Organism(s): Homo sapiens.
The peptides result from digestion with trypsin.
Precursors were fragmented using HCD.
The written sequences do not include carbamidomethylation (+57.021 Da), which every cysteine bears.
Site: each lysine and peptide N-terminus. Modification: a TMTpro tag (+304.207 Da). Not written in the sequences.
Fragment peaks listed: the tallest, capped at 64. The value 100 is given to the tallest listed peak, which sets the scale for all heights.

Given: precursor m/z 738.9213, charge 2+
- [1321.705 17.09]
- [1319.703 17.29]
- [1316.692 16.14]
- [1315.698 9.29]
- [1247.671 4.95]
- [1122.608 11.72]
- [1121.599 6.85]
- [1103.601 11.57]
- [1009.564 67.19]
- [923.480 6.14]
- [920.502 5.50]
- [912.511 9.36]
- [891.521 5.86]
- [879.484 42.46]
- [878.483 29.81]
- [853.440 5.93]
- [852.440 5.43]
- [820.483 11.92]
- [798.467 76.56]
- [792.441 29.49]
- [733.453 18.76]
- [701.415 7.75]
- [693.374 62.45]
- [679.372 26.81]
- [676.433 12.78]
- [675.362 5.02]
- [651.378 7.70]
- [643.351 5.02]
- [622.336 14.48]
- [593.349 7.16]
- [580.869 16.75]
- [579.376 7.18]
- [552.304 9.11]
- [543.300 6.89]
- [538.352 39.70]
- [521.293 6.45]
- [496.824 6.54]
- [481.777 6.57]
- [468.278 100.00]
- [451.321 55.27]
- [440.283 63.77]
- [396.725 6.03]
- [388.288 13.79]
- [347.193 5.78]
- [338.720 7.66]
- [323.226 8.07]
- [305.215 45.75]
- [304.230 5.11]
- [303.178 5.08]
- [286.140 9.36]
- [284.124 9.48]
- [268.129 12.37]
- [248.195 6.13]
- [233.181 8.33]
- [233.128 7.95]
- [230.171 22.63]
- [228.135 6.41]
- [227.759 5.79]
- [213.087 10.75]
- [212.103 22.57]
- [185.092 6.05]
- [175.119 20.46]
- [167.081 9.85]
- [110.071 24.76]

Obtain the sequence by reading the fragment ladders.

From precursor m/z 738.9213 and charge 2+, the neutral mass comes to 1475.828 Da.

Stepping through the y ions from the C-terminus, beginning from water plus a proton (19.018):
y1 451.321: +432.303 = K(+304.21)
y2 538.352: +87.031 = S
y3 701.415: +163.063 = Y
y4 798.467: +97.052 = P
y5 912.511: +114.044 = N
y6 1009.564: +97.053 = P
MH+ exceeds the last y ion by 467.27, corresponding to Y with the terminal +304.21

b series, N-terminal residue first, counted from a proton (1.007):
b1 468.278: +467.271 = Y with the terminal +304.21
b3 679.372: +211.094 = tentatively N + P, order unknown

Sequence matched: YPNPYSK (theoretical mass 1475.827 Da).

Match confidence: confident, 99%
Explained peaks: [(468.28, "b1"), (798.47, "y4"), (1009.56, "y6"), (440.28, "a1"), (451.32, "y1"), (305.22, "cleaved tag"), (538.35, "y2"), (679.37, "b3"), (912.51, "y5"), (701.42, "y3"), (651.38, "a3")]
Probable co-eluting peptide: TDTAVQATGSVPSTPIAHR (3+), giving y1 175.12, b2 521.29, y5 593.35, b3 622.34, b4 693.37, b5 792.44, y8 878.48, b6 920.50, y11 1121.60